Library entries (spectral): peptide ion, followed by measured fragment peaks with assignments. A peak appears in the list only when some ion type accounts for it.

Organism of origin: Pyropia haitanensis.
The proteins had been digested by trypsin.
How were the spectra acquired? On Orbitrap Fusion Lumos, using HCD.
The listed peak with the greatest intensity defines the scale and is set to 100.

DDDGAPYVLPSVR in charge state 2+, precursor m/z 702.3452
175.119 10.30 (y1)
231.061 5.43 (b2)
233.130 6.50 (int(PY-CO))
261.125 6.56 (int(PY))
360.192 7.27 (int(PYV))
403.110 8.21 (b4)
441.242 4.60 (y4-NH3)
458.275 23.27 (y4)
465.778 7.43 (y8^2+)
474.151 5.04 (b5)
571.356 11.13 (y5)
670.429 16.36 (y6)
833.488 9.95 (y7)
930.545 100.00 (y8)
Confidence: near certain

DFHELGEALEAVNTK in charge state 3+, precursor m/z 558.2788
362.201 27.57 (y3)
400.167 21.05 (b3)
461.270 32.87 (y4)
529.195 35.15 (b4)
532.313 73.04 (y5)
642.297 33.86 (b5)
643.343 28.17 (y6-H2O)
661.354 100.00 (y6)
713.339 20.50 (b13^2+)
774.445 29.30 (y7)
828.361 73.04 (b7)
899.389 83.91 (b8)
Confidence: near certain

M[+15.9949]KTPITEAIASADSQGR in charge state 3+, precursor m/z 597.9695
157.132 3.60 (int(AI-CO))
175.118 3.36 (y1)
185.126 3.08 (int(AI))
232.140 3.08 (y2)
276.136 3.70 (b2)
302.135 4.32 (int(TEA))
344.688 3.05 (b6^2+)
360.195 2.84 (y3)
377.186 5.78 (b3)
400.204 10.81 (b7-H2O^2+)
409.209 18.76 (b7^2+)
435.724 11.64 (b8-H2O^2+)
441.231 1.89 (int(PITE))
444.728 22.96 (b8^2+)
447.230 28.34 (y4)
501.269 2.88 (b9^2+)
512.273 2.56 (int(PITEA))
562.258 31.54 (y5)
587.320 9.83 (b5)
633.295 31.25 (y6)
670.358 3.41 (b6-H2O)
688.374 4.56 (b6)
702.318 4.17 (y7-H2O)
703.305 3.49 (y7-NH3)
720.326 89.75 (y7)
773.356 12.41 (y8-H2O)
791.364 100.00 (y8)
799.403 3.50 (b7-H2O)
817.416 15.36 (b7)
824.446 5.85 (b8-CH4SO)
870.435 8.65 (b8-H2O)
886.451 4.57 (y9-H2O)
888.450 59.62 (b8)
904.449 18.33 (y9)
975.489 6.80 (y10)
1001.529 4.55 (b9)
Confidence: near certain